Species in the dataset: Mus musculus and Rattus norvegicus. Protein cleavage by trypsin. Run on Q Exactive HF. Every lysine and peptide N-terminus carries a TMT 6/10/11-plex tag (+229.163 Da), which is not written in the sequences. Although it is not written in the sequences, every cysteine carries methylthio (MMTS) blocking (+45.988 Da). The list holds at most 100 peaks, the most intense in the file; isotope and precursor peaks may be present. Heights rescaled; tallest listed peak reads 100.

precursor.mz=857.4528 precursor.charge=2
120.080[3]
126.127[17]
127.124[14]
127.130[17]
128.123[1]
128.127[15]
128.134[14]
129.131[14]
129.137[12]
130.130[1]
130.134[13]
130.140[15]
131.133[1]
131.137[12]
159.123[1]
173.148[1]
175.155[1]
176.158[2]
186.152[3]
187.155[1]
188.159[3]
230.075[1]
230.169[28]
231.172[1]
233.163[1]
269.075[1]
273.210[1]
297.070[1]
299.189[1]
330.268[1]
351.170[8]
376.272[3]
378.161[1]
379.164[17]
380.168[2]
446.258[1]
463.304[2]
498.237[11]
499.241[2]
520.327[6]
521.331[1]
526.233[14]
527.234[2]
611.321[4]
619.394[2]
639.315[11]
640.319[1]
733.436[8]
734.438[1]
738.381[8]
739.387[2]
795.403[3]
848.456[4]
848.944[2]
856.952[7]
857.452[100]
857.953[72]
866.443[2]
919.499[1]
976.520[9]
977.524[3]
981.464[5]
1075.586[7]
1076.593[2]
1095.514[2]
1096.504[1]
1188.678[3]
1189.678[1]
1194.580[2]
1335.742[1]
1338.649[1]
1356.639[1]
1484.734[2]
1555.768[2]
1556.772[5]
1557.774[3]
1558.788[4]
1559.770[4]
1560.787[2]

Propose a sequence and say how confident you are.
CFIVGADNVGSK
Estimated confidence: 99%
Close rivals: none close

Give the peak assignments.
imm(F) = 120.080 | tag reporter = 126.127 | tag reporter = 127.124 | tag reporter = 127.130 | tag reporter = 128.123 | tag reporter = 128.127 | tag reporter = 128.134 | tag reporter = 129.131 | tag reporter = 129.137 | tag reporter = 130.130 | tag reporter = 130.134 | tag reporter = 130.140 | tag reporter = 131.133 | tag reporter = 131.137 | int(DN) = 230.075 | tag ion = 230.169 | tag ion M+1 = 231.172 | a1 = 351.170 | y1 = 376.272 | b1 = 379.164 | b1 M+1 = 380.168 | y2 = 463.304 | a2 = 498.237 | a2 M+1 = 499.241 | y3 = 520.327 | y3 M+1 = 521.331 | b2 = 526.233 | b2 M+1 = 527.234 | a3 = 611.321 | y4 = 619.394 | b3 = 639.315 | b3 M+1 = 640.319 | y5 = 733.436 | y5 M+1 = 734.438 | b4 = 738.381 | b4 M+1 = 739.387 | b5 = 795.403 | y6 = 848.456 | prec-NH3^2 = 848.944 | prec^2 = 857.452 | prec^2 M+1 = 857.953 | b6 = 866.443 | y7 = 919.499 | y8 = 976.520 | y8 M+1 = 977.524 | b7 = 981.464 | y9 = 1075.586 | y9 M+1 = 1076.593 | b8 = 1095.514 | y10 = 1188.678 | y10 M+1 = 1189.678 | b9 = 1194.580 | y11 = 1335.742